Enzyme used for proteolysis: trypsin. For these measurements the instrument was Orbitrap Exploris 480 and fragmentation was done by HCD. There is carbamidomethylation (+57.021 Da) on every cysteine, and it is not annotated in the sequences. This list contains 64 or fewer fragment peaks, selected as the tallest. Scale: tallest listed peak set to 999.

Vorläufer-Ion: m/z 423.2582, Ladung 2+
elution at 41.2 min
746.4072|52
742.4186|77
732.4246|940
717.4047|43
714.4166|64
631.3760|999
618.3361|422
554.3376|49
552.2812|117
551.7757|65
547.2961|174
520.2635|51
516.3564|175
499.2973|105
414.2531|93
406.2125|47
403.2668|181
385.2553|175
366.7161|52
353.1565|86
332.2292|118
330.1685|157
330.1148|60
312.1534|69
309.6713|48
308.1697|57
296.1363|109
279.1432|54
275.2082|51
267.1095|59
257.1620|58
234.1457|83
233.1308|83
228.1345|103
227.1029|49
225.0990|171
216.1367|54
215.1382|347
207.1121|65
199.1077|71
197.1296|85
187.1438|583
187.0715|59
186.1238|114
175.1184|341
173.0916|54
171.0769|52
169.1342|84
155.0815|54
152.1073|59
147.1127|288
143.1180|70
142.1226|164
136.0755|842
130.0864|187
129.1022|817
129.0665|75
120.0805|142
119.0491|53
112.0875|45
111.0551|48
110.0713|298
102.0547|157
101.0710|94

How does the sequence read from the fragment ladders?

From precursor m/z 423.2582 and charge 2+, the neutral mass comes to 844.502 Da.

The y series is read from the C-terminus and starts from water plus a proton (19.018):
y1 147.1127: +128.0949 = K
y2 275.2082: +128.0955 = K
y3 332.2292: +57.0210 = G
y4 403.2668: +71.0376 = A
y5 516.3564: +113.0896 = L/I
y6 631.3760: +115.0196 = D
y7 732.4246: +101.0486 = T
Spacing between the final y ion and MH+: 113.08 = L/I

We read the b series from the N-terminus, starting from a proton (1.007):
b2 215.1382: +214.1309 = perhaps L/I + T (order unknown)
b3 330.1685: +115.0303 = D

LTDLAGKK, calculated mass 844.502 Da, is the peptide that was matched. Note that the steps do not separate L from I.

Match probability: 0.99
Fragment assignments:
101.0710 int(AG-CO)
129.0665 int(AG)
129.1022 y(1)-H2O
130.0864 y(1)-NH3
147.1127 y(1)
186.1238 int(GK)
187.1438 a(2)
197.1296 b(2)-H2O
215.1382 b(2)
257.1620 int(AGK)
275.2082 y(2)
312.1534 b(3)-H2O
330.1685 b(3)
332.2292 y(3)
366.7161 y(7)++
385.2553 y(4)-H2O
403.2668 y(4)
414.2531 parent-H2O++
516.3564 y(5)
631.3760 y(6)
714.4166 y(7)-H2O
732.4246 y(7)